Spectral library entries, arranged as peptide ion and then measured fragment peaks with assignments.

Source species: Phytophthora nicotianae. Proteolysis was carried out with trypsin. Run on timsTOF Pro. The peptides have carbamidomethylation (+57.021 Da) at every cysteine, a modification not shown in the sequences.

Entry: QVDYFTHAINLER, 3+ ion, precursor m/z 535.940
[244.138, 29]
[310.182, 36]
[338.146, 35]
[417.245, 39] y3
[426.170, 57] int. DYF
[437.708, 45]
[457.216, 26]
[460.249, 25]
[477.265, 184] y8++
[480.286, 32]
[488.243, 36]
[524.596, 29]
[531.291, 221] y4
[551.302, 50]
[595.779, 29]
[607.294, 63]
[609.321, 36]
[620.267, 67]
[623.326, 25] y10-H2O++
[635.293, 95] b5-H2O
[637.284, 50]
[644.375, 426] y5
[647.259, 37]
[651.262, 41]
[656.350, 29]
[658.831, 29]
[674.313, 35]
[690.340, 41]
[690.850, 144]
[692.309, 32]
[693.300, 73]
[698.382, 43] y6-NH3
[707.300, 51]
[708.360, 41]
[715.324, 27]
[715.410, 734] y6
[718.329, 145]
[726.409, 54]
[735.334, 256]
[736.328, 133] b6-H2O
[743.290, 48]
[755.355, 25]
[815.486, 36]
[845.496, 29]
[846.394, 70]
[852.473, 690] y7
[871.482, 26]
[874.392, 28]
[944.439, 69] b8-H2O
[945.409, 34] b8-NH3
[953.520, 273] y8
[956.530, 57]
[1024.461, 39]
[1072.596, 52]
[1082.584, 55] y9-H2O
[1100.595, 440] y9
[1263.644, 338] y10
[1264.669, 53]
[1360.670, 225] y11-H2O
[1378.683, 659] y11
[1477.732, 214] y12
[1587.802, 999]
[1588.774, 115]
[1707.944, 58]
How sure: 0.99

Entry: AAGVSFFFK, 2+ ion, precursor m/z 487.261
[294.186, 28] y2
[352.681, 10]
[373.183, 12]
[382.181, 19] int. SFF
[387.716, 30] y6++
[391.199, 13] int. GVSF
[434.256, 11]
[436.225, 13]
[441.253, 98] y3
[456.732, 14]
[472.239, 12]
[484.301, 12]
[493.263, 17]
[510.275, 25]
[520.252, 14]
[538.270, 13]
[539.276, 29]
[541.338, 17]
[588.317, 69] y4
[592.299, 13]
[658.420, 10]
[659.363, 11]
[662.344, 10]
[667.330, 21]
[675.353, 642] y5
[686.349, 22]
[774.422, 205] y6
[797.415, 12]
[813.412, 31]
[831.442, 999] y7
[883.497, 43]
[902.482, 229] y8
[1805.960, 11]
How sure: 0.99

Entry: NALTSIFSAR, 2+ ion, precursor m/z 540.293
[299.173, 50] b3
[333.194, 18] y3
[400.223, 22] b4
[425.239, 13]
[438.756, 27] y8-H2O++
[463.234, 14] y4-NH3
[469.242, 24] b5-H2O
[480.261, 122] y4
[483.274, 11] y9++
[488.268, 35]
[490.284, 52]
[493.243, 14]
[505.269, 11]
[514.269, 16]
[519.270, 12]
[522.784, 17]
[529.259, 12]
[548.268, 14]
[589.347, 25]
[593.343, 184] y5
[663.350, 12] y6-NH3
[669.319, 14]
[680.375, 436] y6
[690.397, 44]
[733.363, 23]
[737.403, 11]
[745.397, 14]
[763.423, 50] y7-H2O
[765.382, 11]
[769.425, 11]
[781.424, 999] y7
[791.399, 17]
[803.479, 49]
[813.505, 12]
[834.431, 21] b8
[846.442, 47]
[869.526, 17]
[876.488, 47] y8-H2O
[894.509, 477] y8
[901.446, 11]
[903.444, 17]
[905.447, 12]
[918.505, 28]
[947.550, 16]
[957.542, 17]
[965.534, 29] y9
[966.565, 25]
[975.526, 86]
[1059.477, 21]
[1061.588, 45]
[1079.539, 117]
[1562.060, 18]
How sure: 0.90

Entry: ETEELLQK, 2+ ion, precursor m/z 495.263
[241.084, 57]
[243.139, 44]
[257.170, 49]
[275.172, 37] y2
[303.174, 29]
[309.147, 26]
[324.129, 28]
[326.168, 30]
[336.158, 29]
[342.132, 58] b3-H2O
[353.221, 89]
[371.226, 77] y3-NH3
[372.185, 36]
[388.255, 232] y3
[421.738, 36] y7-H2O++
[435.153, 62]
[440.237, 65]
[453.168, 67]
[457.254, 470]
[461.226, 25]
[467.247, 51]
[471.178, 160] b4-H2O
[484.295, 68]
[485.260, 40] int. EELL
[501.339, 477] y4
[506.266, 76]
[513.344, 29]
[522.234, 51]
[538.253, 35]
[562.314, 37]
[567.249, 48]
[570.350, 74]
[574.257, 45]
[584.263, 112] b5-H2O
[612.373, 110] y5-H2O
[627.360, 517]
[630.391, 652] y5
[649.250, 53]
[656.356, 28]
[675.308, 132]
[679.348, 35]
[691.348, 49]
[706.348, 39]
[711.455, 29]
[715.387, 45]
[723.395, 80]
[732.332, 28]
[740.395, 29]
[741.420, 211] y6-H2O
[756.399, 999]
[759.427, 744] y6
[761.437, 51]
[776.361, 366]
[790.442, 50]
[809.429, 31]
[827.441, 524]
[842.473, 30] y7-H2O
[860.484, 174] y7
[861.472, 47]
[861.698, 27]
[872.416, 29]
[936.502, 39]
[951.420, 26]
[973.468, 80]
How sure: 0.99